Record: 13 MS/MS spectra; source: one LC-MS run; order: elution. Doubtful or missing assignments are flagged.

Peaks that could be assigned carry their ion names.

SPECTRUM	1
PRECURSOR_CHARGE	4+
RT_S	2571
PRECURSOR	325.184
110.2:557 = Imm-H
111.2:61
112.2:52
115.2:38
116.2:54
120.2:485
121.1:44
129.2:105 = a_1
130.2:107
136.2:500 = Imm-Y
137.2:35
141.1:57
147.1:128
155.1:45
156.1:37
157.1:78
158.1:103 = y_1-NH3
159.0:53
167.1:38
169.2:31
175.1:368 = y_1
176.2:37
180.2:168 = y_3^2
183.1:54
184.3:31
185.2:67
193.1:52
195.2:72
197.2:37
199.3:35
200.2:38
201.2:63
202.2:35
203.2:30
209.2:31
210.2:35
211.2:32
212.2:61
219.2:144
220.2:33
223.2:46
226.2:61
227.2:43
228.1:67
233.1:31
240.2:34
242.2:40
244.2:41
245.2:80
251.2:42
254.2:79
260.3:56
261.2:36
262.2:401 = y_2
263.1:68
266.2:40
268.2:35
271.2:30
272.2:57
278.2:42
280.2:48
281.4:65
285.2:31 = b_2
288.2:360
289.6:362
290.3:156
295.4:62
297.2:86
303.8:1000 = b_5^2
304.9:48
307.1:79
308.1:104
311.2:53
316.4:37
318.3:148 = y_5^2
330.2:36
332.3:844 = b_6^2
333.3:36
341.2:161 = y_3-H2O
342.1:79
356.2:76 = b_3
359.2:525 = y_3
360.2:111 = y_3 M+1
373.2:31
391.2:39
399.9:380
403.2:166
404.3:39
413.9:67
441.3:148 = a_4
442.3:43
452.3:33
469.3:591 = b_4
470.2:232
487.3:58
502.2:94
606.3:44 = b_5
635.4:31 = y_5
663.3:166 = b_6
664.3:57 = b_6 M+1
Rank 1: RQALHGYLPSR 99%

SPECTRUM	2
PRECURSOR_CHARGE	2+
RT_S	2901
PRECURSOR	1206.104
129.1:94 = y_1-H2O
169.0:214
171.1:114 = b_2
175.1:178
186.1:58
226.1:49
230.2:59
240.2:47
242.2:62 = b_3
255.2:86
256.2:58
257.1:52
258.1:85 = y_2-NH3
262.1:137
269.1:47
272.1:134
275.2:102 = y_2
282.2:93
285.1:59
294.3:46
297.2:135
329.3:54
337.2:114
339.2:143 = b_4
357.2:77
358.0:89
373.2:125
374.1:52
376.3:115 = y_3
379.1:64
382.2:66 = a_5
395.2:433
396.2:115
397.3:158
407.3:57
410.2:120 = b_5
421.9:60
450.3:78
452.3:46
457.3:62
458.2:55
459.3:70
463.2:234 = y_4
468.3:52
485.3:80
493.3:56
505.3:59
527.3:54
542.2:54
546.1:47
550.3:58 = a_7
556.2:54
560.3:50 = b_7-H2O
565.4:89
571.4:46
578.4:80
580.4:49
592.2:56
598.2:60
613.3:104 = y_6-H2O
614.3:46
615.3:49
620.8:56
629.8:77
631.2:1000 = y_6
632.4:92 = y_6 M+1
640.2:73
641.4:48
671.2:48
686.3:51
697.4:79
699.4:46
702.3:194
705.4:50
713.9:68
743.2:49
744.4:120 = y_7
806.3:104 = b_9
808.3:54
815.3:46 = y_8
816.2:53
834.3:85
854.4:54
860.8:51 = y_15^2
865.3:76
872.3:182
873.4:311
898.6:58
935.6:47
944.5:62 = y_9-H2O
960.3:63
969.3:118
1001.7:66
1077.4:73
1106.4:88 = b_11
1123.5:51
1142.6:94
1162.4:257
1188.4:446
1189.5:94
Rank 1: IGAPAPAIDYHSQQM[Oxidation]ALPASTQK 99%

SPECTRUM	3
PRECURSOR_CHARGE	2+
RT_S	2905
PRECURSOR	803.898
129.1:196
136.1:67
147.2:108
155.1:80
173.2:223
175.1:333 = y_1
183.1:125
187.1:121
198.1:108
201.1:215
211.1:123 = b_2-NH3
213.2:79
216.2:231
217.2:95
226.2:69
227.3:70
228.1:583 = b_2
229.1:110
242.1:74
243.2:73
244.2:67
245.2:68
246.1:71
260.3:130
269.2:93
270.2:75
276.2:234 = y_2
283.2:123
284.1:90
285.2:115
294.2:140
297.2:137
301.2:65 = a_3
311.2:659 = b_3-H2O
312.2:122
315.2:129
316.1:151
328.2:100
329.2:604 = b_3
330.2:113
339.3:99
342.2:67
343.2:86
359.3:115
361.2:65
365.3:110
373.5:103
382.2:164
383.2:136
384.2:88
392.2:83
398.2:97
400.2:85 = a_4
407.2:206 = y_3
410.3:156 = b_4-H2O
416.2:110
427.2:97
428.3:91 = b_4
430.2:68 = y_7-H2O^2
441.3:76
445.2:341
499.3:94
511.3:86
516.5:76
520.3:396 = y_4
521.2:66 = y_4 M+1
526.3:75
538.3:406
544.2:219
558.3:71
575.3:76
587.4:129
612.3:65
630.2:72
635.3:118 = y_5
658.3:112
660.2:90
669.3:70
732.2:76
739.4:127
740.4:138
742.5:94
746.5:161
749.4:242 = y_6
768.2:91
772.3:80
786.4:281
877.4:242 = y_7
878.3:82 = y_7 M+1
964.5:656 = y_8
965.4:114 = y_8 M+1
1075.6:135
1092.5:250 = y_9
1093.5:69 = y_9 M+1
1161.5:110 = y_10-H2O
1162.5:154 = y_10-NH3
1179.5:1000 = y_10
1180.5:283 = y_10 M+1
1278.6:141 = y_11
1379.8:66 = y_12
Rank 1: LNTVSQSQNDLMTR 99%

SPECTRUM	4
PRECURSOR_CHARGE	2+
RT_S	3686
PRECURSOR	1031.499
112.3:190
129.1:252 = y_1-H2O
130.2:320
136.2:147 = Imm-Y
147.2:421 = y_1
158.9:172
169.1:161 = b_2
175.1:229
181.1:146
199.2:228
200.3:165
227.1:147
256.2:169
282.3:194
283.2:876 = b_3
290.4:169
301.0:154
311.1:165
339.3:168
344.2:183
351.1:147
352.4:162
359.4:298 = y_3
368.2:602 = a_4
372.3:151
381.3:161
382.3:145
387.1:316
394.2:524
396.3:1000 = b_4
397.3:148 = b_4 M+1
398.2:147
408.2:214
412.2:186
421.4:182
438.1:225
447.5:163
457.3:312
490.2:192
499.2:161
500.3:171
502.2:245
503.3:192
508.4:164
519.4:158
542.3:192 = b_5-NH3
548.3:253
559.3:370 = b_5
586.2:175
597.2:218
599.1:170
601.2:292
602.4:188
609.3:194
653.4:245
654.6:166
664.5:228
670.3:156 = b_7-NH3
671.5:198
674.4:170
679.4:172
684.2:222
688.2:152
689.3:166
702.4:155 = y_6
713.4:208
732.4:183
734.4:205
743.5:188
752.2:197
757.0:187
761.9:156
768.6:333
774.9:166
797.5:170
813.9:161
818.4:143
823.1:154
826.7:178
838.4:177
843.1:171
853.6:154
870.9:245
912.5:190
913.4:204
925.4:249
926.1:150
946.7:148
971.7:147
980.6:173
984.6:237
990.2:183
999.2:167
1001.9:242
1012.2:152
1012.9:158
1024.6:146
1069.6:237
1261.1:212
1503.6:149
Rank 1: [Gln->pyro-Glu]-QGNLYAGDTQNTNTNQLVK 99%

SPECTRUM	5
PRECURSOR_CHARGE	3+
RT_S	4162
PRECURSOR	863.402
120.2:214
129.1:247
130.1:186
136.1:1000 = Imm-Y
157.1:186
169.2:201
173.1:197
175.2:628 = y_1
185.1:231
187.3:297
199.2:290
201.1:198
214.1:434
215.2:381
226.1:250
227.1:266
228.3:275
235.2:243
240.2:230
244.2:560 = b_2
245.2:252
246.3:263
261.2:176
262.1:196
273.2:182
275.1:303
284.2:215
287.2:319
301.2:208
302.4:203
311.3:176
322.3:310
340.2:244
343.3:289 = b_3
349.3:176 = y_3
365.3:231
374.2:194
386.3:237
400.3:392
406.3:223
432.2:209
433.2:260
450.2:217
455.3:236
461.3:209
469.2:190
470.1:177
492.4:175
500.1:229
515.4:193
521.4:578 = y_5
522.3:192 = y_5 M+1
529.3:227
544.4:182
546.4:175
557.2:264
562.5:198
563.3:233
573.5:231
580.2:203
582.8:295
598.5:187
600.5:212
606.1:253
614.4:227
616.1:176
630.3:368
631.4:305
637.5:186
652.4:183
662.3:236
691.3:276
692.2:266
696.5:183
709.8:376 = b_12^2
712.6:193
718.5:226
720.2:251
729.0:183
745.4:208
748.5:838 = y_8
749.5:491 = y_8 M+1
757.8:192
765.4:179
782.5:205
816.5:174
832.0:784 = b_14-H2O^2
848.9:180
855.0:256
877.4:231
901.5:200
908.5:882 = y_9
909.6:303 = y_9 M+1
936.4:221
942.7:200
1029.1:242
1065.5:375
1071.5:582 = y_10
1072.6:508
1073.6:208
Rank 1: DQVM[Oxidation]LHNSSLNYVYC[Carbamidomethyl]GGIATSSR 99%

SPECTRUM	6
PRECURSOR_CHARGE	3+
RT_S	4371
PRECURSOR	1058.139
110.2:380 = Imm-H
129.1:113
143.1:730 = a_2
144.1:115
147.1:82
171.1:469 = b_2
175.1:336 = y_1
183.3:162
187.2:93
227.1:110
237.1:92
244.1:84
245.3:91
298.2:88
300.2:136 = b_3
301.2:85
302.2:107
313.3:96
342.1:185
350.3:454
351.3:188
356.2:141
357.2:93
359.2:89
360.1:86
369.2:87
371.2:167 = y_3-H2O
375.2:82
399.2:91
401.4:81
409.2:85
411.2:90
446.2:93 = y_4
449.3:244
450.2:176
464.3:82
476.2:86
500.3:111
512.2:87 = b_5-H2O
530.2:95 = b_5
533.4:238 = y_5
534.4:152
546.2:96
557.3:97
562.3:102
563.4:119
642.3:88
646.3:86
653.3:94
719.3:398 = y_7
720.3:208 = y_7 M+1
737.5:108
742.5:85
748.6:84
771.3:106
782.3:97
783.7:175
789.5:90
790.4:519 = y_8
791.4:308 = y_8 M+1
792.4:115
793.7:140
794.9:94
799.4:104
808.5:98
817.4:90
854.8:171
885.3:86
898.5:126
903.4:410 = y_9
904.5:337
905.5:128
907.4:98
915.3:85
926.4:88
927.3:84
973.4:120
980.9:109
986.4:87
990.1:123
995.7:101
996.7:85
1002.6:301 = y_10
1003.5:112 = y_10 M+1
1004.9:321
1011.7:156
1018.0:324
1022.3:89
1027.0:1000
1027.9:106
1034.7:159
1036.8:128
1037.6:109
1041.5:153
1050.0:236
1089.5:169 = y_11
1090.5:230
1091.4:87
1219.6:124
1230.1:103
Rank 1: GLEDDEGSEC[Carbamidomethyl]HAFHPLC[Carbamidomethyl]ESVLAGESGTIR 90%

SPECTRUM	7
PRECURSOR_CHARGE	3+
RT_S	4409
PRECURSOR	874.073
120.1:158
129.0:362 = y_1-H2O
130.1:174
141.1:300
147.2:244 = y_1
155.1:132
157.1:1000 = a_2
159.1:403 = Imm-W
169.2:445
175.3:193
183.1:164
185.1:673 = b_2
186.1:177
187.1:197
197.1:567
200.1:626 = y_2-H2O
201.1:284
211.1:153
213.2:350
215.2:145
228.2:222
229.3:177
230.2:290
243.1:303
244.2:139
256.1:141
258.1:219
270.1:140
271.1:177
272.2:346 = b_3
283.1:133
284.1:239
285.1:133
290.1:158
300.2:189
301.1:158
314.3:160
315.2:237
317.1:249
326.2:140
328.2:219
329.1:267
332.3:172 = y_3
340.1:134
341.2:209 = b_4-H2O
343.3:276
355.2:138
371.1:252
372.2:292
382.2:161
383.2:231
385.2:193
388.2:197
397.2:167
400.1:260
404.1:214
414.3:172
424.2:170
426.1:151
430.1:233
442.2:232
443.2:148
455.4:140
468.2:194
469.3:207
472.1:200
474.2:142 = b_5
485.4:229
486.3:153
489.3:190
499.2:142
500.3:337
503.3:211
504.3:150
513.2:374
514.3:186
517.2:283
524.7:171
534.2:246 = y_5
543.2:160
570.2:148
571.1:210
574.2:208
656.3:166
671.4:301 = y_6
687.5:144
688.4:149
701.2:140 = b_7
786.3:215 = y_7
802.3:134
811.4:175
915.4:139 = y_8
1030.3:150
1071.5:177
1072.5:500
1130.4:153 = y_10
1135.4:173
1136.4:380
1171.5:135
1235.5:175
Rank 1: ALSSDNIIWPVMYTNEDHSDNAK 99%

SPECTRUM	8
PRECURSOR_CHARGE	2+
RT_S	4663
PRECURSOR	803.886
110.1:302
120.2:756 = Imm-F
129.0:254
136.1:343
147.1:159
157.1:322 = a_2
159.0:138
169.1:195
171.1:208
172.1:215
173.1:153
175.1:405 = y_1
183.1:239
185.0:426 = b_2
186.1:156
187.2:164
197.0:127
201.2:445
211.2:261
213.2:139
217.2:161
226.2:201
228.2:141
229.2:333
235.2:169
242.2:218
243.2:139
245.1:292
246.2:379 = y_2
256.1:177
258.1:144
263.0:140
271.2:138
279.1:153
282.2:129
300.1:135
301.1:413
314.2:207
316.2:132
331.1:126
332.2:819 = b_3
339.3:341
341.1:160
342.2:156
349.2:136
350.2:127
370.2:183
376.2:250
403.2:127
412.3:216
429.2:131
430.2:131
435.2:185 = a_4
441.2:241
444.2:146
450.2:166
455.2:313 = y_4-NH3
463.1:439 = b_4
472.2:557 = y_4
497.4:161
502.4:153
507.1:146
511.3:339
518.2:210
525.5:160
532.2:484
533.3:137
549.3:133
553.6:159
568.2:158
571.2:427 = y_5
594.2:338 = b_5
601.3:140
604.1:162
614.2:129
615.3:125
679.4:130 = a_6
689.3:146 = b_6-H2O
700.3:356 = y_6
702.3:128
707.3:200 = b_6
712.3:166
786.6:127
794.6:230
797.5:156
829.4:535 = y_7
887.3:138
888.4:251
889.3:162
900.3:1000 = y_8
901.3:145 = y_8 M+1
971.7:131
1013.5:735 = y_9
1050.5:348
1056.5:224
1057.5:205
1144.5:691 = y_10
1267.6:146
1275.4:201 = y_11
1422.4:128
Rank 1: SPFMMLAEEVPEAR 99%

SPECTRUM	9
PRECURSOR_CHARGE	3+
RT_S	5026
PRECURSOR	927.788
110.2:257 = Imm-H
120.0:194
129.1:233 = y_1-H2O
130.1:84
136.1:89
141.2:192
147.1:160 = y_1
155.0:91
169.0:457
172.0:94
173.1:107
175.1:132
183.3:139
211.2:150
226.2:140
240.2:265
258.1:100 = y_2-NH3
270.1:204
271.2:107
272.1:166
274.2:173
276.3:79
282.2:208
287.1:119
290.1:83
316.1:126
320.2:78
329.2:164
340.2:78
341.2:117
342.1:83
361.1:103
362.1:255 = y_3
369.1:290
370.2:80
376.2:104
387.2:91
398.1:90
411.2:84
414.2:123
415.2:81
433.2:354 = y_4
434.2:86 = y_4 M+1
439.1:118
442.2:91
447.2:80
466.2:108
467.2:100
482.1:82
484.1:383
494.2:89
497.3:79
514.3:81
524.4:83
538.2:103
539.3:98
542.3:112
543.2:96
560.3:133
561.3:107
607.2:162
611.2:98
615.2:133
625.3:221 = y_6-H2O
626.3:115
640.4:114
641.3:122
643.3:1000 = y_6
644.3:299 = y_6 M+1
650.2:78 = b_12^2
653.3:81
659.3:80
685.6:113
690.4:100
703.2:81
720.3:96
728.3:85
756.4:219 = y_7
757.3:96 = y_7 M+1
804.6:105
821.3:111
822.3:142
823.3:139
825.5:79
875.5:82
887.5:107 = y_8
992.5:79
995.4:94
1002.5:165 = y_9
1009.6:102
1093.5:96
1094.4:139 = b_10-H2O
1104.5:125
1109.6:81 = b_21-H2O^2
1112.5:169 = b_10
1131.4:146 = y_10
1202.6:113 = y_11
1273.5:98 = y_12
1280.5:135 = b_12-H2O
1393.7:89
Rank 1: EC[Carbamidomethyl]GLTLHDGEVSLPAAEDMLPIASQK 99%

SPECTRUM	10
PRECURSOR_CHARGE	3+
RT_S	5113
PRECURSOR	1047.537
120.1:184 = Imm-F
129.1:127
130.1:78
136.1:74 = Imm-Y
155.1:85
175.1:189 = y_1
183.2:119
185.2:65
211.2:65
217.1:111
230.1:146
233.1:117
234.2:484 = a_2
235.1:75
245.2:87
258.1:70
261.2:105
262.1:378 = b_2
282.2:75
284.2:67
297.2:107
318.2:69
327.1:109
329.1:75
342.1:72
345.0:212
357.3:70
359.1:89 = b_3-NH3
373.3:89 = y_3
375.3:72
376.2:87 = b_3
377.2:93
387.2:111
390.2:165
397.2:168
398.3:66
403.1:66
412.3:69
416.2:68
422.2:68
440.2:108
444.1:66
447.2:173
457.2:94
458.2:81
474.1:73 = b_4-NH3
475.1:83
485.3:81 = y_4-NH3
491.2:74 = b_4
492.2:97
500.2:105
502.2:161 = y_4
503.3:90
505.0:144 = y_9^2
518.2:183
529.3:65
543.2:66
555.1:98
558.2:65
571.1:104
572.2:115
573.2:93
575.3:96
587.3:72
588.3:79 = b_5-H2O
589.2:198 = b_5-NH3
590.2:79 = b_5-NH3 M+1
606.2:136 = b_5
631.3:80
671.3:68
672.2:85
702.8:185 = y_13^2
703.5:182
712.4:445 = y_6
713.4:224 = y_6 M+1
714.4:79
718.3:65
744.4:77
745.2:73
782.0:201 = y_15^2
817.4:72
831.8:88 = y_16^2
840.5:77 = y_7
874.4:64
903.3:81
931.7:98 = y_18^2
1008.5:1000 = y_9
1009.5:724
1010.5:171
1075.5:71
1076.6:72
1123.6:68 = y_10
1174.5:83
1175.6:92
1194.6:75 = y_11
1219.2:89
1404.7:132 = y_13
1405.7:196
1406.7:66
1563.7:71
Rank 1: NFNDDVGPYEQSLVGTPIADPAKPLEVVR 99%

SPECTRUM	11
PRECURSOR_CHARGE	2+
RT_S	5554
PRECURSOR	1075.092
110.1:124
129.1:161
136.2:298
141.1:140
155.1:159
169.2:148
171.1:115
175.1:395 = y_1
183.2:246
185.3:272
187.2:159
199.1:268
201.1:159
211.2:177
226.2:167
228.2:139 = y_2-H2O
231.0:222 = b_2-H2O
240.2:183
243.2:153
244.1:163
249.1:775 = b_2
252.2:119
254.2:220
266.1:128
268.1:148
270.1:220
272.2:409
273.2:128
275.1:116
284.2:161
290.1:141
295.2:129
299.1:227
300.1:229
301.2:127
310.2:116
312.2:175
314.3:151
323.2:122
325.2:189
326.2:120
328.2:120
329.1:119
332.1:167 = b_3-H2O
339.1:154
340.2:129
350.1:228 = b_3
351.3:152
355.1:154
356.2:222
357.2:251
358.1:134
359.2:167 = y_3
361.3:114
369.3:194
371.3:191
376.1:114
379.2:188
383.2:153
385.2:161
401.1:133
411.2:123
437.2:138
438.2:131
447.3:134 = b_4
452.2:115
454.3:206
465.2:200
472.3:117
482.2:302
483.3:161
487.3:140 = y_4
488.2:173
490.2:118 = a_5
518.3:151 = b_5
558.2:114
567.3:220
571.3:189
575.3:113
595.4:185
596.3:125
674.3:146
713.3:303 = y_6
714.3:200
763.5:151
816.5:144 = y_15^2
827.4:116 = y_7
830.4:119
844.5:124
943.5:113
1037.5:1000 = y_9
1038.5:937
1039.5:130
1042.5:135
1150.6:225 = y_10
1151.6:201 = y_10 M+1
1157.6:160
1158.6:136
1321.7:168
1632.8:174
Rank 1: M[Oxidation]TTPAPLTGLLPLNPEQLAR 99%

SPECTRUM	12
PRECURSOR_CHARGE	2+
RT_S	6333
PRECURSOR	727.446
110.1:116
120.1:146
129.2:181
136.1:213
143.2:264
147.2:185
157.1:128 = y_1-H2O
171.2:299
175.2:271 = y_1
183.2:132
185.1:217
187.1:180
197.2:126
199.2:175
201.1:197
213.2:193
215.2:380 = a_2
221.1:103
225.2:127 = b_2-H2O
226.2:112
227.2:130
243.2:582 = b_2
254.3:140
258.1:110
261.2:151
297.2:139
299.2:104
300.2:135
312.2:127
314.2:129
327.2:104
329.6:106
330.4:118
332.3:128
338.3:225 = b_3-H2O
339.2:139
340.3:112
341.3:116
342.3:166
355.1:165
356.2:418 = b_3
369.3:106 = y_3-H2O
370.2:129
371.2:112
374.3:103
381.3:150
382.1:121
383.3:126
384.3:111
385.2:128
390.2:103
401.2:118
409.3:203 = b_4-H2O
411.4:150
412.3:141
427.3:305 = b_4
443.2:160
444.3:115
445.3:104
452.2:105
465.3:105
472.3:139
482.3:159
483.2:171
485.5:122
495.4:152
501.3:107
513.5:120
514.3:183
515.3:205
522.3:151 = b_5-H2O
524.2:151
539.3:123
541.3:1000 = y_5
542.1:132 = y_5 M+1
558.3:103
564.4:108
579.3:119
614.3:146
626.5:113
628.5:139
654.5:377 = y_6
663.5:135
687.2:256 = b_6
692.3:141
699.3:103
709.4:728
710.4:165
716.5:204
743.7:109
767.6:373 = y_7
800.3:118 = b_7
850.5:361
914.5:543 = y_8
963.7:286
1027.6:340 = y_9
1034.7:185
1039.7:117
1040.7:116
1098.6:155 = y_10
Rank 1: ELLAIM[Oxidation]LIPGLVR 75%; ELIAIM[Oxidation]LIPGLVR 20%

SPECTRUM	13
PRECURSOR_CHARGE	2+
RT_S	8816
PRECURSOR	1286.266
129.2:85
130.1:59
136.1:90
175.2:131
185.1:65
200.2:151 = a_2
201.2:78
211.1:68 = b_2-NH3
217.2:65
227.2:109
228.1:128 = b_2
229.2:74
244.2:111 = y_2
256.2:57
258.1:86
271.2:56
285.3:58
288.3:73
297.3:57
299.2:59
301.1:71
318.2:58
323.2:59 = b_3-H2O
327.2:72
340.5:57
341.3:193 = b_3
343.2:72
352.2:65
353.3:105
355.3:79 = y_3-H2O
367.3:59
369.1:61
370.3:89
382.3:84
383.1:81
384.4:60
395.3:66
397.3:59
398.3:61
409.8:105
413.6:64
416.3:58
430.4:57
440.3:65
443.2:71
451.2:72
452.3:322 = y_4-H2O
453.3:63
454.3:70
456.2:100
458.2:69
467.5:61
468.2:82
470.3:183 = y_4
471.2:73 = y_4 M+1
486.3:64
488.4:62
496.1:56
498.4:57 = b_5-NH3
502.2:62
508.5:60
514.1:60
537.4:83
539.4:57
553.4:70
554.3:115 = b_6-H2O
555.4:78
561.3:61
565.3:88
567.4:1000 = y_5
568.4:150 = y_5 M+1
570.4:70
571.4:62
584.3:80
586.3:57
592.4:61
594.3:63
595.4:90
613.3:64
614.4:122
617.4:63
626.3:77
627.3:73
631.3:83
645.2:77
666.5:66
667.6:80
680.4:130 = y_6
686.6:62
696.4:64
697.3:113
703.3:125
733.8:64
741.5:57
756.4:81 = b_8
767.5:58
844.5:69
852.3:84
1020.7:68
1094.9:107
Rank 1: NLLSSGIAAGGITAIVLNLILPPEKP 90%

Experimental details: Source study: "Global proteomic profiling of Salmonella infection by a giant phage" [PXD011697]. Sample origin: Salmonella phage SPN3US. Conditions of this sample: material: cells; medium: M9CA medium with glucose. Cleaved with trypsin. Data acquired on Orbitrap Fusion Lumos. Low-resolution MS/MS; allow 0.5 m/z on fragment masses.